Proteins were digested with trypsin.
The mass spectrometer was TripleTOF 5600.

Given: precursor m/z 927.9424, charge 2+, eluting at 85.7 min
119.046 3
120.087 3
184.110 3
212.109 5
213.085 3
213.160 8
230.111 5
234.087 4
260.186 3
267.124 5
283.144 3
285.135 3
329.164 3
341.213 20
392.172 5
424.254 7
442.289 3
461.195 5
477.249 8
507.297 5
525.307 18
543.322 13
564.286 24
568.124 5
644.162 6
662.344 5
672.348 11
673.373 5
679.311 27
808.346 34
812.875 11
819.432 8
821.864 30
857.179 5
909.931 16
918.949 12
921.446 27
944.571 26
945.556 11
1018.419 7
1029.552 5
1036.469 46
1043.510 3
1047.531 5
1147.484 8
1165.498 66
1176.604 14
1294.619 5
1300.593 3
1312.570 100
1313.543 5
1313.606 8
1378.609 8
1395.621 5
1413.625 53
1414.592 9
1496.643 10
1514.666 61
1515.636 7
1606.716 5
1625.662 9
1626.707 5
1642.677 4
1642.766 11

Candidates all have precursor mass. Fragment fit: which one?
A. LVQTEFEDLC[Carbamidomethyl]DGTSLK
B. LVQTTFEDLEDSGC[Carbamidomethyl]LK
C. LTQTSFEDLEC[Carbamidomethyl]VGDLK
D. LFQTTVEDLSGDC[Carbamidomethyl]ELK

B (LVQTTFEDLEDSGC[Carbamidomethyl]LK). Per candidate, the matched b and y ions number 5 for A, 16 for B, 0 for C and 6 for D.

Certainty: very high
Identified fragments: 213.160 b_2, 230.111 int QT, 341.213 b_3, 424.254 b_4-H2O, 477.249 y_4, 525.307 b_5-H2O, 543.322 b_5, 564.286 y_5, 679.311 y_6, 808.346 y_7, 812.875 y_14-H2O^2, 819.432 b_7, 821.864 y_14^2, 918.949 precursor-H2O^2, 921.446 y_8, 1036.469 y_9, 1047.531 b_9, 1147.484 y_10-H2O, 1165.498 y_10, 1312.570 y_11, 1395.621 y_12-H2O, 1413.625 y_12, 1496.643 y_13-H2O, 1514.666 y_13